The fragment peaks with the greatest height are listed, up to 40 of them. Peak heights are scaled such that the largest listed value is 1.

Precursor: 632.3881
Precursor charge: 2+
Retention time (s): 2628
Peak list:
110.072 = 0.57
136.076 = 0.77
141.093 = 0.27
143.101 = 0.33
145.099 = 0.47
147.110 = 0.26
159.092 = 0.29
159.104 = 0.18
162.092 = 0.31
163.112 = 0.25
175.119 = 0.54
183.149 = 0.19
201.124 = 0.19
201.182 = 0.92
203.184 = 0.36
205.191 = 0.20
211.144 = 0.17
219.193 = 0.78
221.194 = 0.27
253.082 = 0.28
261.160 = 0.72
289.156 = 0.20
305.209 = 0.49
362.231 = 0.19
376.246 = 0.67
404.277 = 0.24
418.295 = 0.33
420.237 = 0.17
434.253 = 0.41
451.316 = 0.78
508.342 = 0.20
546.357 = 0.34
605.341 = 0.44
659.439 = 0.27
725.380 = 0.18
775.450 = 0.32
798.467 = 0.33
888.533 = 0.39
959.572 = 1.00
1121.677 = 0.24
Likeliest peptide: [iTRAQ8plex]-ALGIPLYGR
Conf.: near certain
Other candidates: none
Mods: an iTRAQ 8-plex tag on the N-terminus; Chemical formula: C52[13C]7H98N15[15N]O14; Theoretical neutral mass: 1262.7654 Da; Precursor mass error: -2.9 ppm; Bond coverage: 5 of 8; Order taken from the database: P5-G8
Fragment annotation: 136.076: imm Y; 376.246: b1; 175.119: y1; 605.341: y5; 888.533: y8; 546.357: b3; 775.450: y7; 659.439: b4

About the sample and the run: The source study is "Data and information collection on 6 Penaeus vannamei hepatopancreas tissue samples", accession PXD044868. Sample source (organism): Penaeus vannamei. Sample conditions: material: hepatopancreas; treatment: white spot syndrome virus infection; time: 12 h post infection. Proteolytic enzyme: trypsin. Data were collected on Q Exactive HF.